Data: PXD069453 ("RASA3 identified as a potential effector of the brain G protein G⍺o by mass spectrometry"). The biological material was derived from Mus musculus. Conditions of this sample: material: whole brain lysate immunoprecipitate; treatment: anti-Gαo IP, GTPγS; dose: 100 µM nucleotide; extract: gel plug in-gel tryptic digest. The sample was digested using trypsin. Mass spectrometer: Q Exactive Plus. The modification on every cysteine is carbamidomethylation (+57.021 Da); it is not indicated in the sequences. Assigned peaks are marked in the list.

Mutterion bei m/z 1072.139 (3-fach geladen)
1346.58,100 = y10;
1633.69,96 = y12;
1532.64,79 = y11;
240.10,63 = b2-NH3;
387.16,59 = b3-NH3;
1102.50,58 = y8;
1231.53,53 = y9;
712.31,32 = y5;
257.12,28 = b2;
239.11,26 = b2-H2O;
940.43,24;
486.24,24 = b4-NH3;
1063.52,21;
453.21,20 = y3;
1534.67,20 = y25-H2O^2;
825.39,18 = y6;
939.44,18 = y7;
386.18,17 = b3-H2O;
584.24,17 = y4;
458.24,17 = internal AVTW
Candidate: QQFVEYDKNSDGAVTWDEYNIQMYDR
Assignment confidence: 0.90
Next best: none
Explained intensity: 94%